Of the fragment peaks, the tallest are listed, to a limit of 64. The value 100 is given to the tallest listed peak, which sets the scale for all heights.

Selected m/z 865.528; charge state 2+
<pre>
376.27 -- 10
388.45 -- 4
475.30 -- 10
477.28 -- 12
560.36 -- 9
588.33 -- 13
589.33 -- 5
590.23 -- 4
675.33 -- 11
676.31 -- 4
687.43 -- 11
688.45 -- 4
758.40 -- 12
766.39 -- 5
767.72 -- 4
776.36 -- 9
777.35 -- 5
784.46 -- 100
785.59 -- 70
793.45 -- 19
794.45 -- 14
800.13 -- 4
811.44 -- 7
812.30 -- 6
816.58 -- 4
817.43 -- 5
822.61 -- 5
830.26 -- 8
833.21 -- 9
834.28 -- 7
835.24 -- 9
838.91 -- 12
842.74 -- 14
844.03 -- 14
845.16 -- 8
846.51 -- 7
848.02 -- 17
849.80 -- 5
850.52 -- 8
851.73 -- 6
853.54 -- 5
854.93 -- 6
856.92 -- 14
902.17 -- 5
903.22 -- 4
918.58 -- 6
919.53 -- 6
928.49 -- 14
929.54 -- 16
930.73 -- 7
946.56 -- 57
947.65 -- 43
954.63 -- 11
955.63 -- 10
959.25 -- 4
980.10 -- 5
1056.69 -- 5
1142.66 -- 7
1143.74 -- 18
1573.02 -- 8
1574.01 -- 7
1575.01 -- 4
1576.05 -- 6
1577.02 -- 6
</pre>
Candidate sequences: {"[TMT6plex]-GTSISTK[Acetyl]PPLTK[TMT6plex]": "99%"}
PTMs: a TMT 6/10/11-plex tag on the N-terminus, acetylation on K7 and a TMT 6/10/11-plex tag on K12
Molecular formula: C72[13C]8H138N16[15N]2O23
Calculated monoisotopic mass: 1729.0391 Da
Intensity explained: 50%
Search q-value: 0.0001
Fragment annotation: y1 (376.27); b3 (475.30); y2 (477.28); a4 (560.36); b4 (588.33); b4 iso1 (589.33); b5 (675.33); b5 iso1 (676.31); y4 (687.43); y4 iso1 (688.45); b6-18 (758.40); y5-18 (766.39); b6 (776.36); b6 iso1 (777.35); y5 (784.46); a7 (918.58); b7-18 (928.49); b7-17 (929.54); b7-17 iso1 (930.73); b7 (946.56); b7 iso1 (947.65); y6 (954.63); y8 (1142.66)

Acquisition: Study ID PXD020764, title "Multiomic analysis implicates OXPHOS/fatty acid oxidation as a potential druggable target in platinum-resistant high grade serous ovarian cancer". The sample was sourced from Homo sapiens. Paired high grade serous ovarian cancer cell lines taken from three patients before and after acquiring platinum resistance were treated with carboplatin (8 and 24 hours) or vehicle, in biological triplicate, and profiled by multiomics to find pathways linked to resistance. These runs are the acetylome of the cell lines, multiplexed as six TMT-10plex groups, each with a pooled bridge channel. Conditions of this sample: material: cells; health: high grade serous ovarian cancer; extract: acetyl-lysine peptide enrichment (acetylome); multiplexed conditions: cell line pairs (platinum-sensitive and resistant), carboplatin 8 h, 24 h or vehicle, plus bridge channel. Cleavage enzyme: trypsin. Fragmentation by CID; spectra measured on Orbitrap Fusion. Expect fragment mass errors of up to 0.5 m/z.